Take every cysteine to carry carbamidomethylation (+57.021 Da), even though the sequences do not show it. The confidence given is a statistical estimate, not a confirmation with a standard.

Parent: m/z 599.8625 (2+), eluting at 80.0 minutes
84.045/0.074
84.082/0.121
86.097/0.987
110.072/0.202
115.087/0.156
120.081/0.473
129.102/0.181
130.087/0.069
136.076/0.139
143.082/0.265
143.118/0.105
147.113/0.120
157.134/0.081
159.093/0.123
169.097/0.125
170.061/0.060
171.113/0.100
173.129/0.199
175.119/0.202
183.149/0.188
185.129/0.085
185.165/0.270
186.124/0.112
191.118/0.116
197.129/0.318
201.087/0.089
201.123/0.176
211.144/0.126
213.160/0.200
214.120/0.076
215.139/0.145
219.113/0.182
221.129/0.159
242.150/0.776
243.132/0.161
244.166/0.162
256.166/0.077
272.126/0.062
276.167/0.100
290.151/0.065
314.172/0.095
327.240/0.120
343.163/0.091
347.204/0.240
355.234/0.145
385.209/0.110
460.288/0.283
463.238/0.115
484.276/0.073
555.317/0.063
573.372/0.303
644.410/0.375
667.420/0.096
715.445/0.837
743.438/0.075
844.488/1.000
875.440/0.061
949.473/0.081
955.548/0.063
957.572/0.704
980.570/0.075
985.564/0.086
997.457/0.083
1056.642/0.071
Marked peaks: y8+ = 844.488, imm. L/I = 86.097, y7+ = 715.445, b3+ = 242.150, y9+ = 957.572, y6+ = 644.410, y5+ = 573.372, y4+ = 460.288, internal-VL-CO = 185.165, b2+ = 143.082, y3+ = 347.204, y1+ = 175.119, internal-VL = 213.160, internal-LE = 243.132, a2+ = 115.087, b4+ = 355.234, internal-LE-CO = 215.139, a4+ = 327.240, internal-LEAA = 385.209, internal-AV-CO = 143.118, internal-AV = 171.113, y2+ = 276.167, internal-LEA = 314.172, internal-EA = 201.087, internal-AI = 185.129, internal-AI-CO = 157.134, internal-AAI = 256.166, imm. E-H2O = 84.045, b5+ = 484.276, y10+ = 1056.642, b6+ = 555.317, internal-EAA = 272.126
Suggested sequence: AAVLEAAILATR (0.99)
Modified residues: none; Calculated monoisotopic mass: 1197.7081 Da; Intensity explained: 66%; Cleavages seen: 10 of 11; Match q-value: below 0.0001; Observed mass: 1197.710 Da

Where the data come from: Sample from Methylocystis hydrogenophila. Experimental condition: strain: SC2; material: cells. Enzymatic digestion was performed using trypsin. The data come from Q Exactive.